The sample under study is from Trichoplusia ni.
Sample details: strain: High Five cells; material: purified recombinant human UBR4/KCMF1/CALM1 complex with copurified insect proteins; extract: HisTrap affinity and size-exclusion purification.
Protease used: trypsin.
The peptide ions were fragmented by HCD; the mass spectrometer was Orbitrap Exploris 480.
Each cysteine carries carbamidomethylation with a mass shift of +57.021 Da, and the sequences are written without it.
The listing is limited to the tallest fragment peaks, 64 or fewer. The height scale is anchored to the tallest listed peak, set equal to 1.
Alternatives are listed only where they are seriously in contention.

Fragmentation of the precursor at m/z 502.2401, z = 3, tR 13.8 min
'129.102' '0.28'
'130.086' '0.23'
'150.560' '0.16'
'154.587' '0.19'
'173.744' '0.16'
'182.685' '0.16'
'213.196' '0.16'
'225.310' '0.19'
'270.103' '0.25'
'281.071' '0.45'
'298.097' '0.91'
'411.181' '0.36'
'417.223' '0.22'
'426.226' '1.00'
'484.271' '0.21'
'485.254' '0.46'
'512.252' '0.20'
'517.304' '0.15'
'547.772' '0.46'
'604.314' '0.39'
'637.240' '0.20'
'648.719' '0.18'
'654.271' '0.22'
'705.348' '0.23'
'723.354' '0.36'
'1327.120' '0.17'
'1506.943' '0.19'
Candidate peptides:
- CHLAGDPNERHAK (prob. 90%)
Molecular formula: C61H97N23O20S
Calculated mass: 1503.7001 Da
Error: -1.1 ppm
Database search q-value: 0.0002
Protein match: Zinc finger protein 420-like isoform X1 (LOC113491860, A0A7E5V999)
Position in protein: 476-488
Species: Trichoplusia ni
Precursor neutral mass: 1503.698 Da
Residues whose order the peaks leave open: C1-H2, G5-D6, P7-K13
Fragment ions: y7 2+ 426.226, y9 2+ 512.252, y10 2+ 547.772, y11 2+ 604.314, b2 298.097, b3 411.181, b6 654.271, y1-H2O 129.102, y1-NH3 130.086, y7-H2O 2+ 417.223, a2 270.103, internal-PNERHA 705.348